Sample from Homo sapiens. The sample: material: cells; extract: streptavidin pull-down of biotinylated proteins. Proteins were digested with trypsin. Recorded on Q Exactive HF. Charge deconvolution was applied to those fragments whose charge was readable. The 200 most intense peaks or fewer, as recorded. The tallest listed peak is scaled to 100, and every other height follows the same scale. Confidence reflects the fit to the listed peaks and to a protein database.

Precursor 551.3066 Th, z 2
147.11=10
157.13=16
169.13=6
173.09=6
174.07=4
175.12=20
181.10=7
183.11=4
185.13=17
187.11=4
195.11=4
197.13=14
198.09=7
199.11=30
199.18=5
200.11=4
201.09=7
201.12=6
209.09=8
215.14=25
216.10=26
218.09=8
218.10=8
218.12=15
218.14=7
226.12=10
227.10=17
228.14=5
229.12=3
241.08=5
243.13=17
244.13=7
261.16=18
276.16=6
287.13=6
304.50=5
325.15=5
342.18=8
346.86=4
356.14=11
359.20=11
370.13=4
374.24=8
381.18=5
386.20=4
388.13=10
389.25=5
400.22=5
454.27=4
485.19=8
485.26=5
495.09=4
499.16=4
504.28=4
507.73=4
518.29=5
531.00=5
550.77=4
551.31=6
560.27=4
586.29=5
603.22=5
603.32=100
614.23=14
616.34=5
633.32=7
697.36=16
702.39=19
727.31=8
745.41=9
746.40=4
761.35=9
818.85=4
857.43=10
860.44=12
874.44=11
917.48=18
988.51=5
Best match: LASQVPFPSR (99%)
PTMs: none | Formula: C50H80N14O14 | Bond coverage: 6 of 9 | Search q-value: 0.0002 | From protein: 3-hydroxyacyl-CoA dehydrogenase type-2 (HSD17B10, Q99714) | Residues: 217-226 | Cleavage: one end was not made by the enzyme | Order taken from the database: S3-Q4, P6-F7, P8-S9
Fragment assignments:
175.12,y1
359.20,y3
603.32,y5
702.39,y6
917.48,y8
988.51,y9
185.13,b2
400.22,b4
342.18,y3-NH3
586.29,y5-NH3
157.13,a2
287.13,internal ASQ
386.20,internal ASQV